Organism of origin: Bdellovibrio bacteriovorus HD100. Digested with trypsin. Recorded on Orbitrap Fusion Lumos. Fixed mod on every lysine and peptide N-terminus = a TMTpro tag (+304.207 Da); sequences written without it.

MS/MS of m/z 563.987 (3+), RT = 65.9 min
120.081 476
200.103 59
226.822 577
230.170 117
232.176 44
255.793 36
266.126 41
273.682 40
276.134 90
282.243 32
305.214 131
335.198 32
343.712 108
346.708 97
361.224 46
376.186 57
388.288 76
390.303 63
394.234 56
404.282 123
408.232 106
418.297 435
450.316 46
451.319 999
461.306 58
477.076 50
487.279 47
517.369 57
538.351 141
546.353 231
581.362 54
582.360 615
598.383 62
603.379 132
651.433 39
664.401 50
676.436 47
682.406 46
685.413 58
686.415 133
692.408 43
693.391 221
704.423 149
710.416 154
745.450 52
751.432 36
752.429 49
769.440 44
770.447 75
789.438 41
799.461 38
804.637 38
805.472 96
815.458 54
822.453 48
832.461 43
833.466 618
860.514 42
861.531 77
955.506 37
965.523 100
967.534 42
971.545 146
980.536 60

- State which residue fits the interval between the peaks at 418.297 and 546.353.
  Between the peaks lies a gap of 128.056, matching glutamine (Q), for which the residue mass is 128.059.

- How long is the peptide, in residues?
  9 residues in total.

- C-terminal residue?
  Lysine, i.e. K.

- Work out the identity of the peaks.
  - y1, 451.32
- b5, 833.47
- y2, 582.36
- F immonium, 120.08
- b1, 418.30
- b2, 546.35
- y3-NH3, 693.39
- y3, 710.42
- b4, 704.42
- b4-H2O, 686.42
- b3, 603.38
- intact tag, 305.21
- a5, 805.47
- int. FQ, 276.13
- a1, 390.30
- b6, 980.54
- b5-H2O, 815.46
- y3-H2O, 692.41

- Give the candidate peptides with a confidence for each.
  LQGTEFQMK
Confidence: very high

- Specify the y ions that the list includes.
  y1, y2 and y3.

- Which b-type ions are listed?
  b1, b2, b3, b4, b5 and b6.

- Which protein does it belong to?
  methylated-DNA--[protein]-cysteine S-methyltransferase (ogt, Q6MQS1), residues 78 to 86.